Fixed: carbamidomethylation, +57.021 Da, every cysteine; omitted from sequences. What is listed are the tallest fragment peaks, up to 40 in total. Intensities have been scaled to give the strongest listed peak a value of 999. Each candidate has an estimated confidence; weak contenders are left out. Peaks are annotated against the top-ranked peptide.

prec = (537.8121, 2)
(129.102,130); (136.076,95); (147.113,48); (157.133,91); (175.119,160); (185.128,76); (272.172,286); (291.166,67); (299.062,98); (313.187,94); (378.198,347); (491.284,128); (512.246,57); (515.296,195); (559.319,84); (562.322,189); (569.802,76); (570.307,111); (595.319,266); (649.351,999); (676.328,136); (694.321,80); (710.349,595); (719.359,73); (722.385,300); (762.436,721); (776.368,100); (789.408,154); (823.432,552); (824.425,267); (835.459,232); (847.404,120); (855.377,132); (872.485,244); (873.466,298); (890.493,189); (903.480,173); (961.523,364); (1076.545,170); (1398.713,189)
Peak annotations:
147.113 y1 +K
291.166 y3 +GS
378.198 y4 +S
491.284 y5 +I
562.322 y6 +A
649.351 y7 +S
762.436 y8 +L
890.493 y9 +Q
961.523 y10 +A
185.128 b2 +LA
313.187 b3 +Q
129.102 y1-H2O
872.485 y9-H2O
873.466 y9-NH3
157.133 a2
Possible identities:
#1 LAQLSAISGSK: high
Error: +1.5 ppm; Matched intensity: 46%; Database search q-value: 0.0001; Source protein: Obg-like ATPase 1 (CHLRE_13g562150v5, A0A2K3CYZ7); Residues: 85-95; Residues whose order the peaks leave open: G9-S10

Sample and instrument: The sample is from Chlamydomonas reinhardtii. The sample: material: cells, membrane-enriched pellet; treatment: control (UV-B blocked); time: 16 h; medium: High Salt Medium. The peptides come from proteins digested with trypsin. Spectra from Q Exactive HF.